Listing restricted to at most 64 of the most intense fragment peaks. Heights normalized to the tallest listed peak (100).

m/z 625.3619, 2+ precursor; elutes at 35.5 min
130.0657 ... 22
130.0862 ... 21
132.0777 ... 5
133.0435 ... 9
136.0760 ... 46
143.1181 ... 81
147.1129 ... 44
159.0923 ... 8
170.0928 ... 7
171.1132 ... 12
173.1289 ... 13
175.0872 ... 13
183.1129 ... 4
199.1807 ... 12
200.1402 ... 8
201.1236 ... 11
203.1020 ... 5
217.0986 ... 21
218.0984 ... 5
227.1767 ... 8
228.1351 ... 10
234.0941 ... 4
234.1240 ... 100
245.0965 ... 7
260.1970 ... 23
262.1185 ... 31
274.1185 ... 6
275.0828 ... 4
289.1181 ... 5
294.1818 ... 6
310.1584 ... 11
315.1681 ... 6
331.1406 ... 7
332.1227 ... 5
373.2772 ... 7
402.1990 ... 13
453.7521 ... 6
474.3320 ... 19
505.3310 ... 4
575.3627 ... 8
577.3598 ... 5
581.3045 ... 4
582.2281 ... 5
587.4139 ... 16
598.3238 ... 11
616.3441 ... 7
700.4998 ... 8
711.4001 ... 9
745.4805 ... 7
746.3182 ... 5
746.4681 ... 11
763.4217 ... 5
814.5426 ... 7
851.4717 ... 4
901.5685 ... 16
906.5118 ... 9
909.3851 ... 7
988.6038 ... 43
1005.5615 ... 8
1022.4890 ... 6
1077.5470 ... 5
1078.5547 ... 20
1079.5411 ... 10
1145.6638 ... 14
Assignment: NFSSNIITIIK
Assignment confidence: very high, 99%
Close rivals: none
Chemical formula: C57H96N14O17 | Theoretical neutral mass: 1248.7078 Da | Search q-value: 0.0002 | Precursor neutral mass: 1248.709 Da | Residues the ladder does not order: N1-F2
Peak labels: y1-NH3 130.0862; y1 147.1129; int II-CO 199.1807; int NI-CO 200.1402; int II 227.1767; int NI 228.1351; a2 234.1240; b2-NH3 245.0965; y2 260.1970; b2 262.1185; int SNI 315.1681; b3-H2O 331.1406; b3-NH3 332.1227; y3 373.2772; int SSNI 402.1990; y4 474.3320; y5 587.4139; y6 700.4998; y7 814.5426; y8 901.5685; y9 988.6038

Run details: Recorded for this sample: organism: Plasmodium falciparum; strain: NF54; extract: streptavidin pull-down of biotinylated proteins; method: nanoLC-MS/MS Orbitrap Exploris 480 DDA positive mode. Protease used: trypsin. Fragmentation was carried out by HCD.